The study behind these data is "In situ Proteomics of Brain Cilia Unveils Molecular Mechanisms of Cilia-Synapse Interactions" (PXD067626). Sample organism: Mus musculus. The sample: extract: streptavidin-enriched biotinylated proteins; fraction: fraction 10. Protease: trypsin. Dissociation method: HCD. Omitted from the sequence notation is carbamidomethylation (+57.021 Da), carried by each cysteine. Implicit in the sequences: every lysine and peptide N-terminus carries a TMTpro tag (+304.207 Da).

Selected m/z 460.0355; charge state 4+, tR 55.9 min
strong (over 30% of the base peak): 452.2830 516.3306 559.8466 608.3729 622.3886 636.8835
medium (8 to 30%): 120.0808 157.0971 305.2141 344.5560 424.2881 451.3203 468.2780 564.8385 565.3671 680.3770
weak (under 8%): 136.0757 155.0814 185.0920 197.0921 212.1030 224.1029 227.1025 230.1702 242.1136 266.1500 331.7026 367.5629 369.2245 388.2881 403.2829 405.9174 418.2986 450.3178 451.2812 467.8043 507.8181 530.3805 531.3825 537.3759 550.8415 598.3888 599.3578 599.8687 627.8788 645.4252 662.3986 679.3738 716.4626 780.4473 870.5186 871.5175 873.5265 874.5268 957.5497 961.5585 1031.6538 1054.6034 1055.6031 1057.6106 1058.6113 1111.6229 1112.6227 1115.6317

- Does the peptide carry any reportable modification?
  No, there is none to report.

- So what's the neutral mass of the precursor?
  That works out to 1836.113 Da: (m/z − 1.00728) × 4.

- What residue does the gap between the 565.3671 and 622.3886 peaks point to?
  A residue mass of 57.0215, that of glycine (G), matches the observed gap of 57.0215.

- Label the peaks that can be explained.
  120.0808 -> F immonium; 155.0814 -> internal GP; 157.0971 -> internal PS-CO; 185.0920 -> internal PS; 224.1029 -> internal GPS-H2O; 227.1025 -> internal PE; 242.1136 -> internal GPS; 305.2141 -> intact tag; 344.5560 -> y6+++; 403.2829 -> y4++; 405.9174 -> y8+++; 424.2881 -> a1; 451.3203 -> y1; 452.2830 -> b1; 467.8043 -> y5++; 507.8181 -> y6-NH3++; 516.3306 -> y6++; 537.3759 -> a2; 550.8415 -> y7-H2O++; 559.8466 -> y7++; 565.3671 -> b2; 608.3729 -> y8++; 622.3886 -> b3; 627.8788 -> y9-H2O++; 636.8835 -> y9++; 1031.6538 -> y6

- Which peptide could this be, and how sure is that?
  FIGPSPEVVRK
Match probability: 0.99

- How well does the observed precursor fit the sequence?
  The error is +0.6 ppm relative to the theoretical m/z of 460.0352.

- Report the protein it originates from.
  Pyruvate carboxylase, mitochondrial (Pc, Q05920), residues 138 to 148 (not unique: other genes encoding it, 1).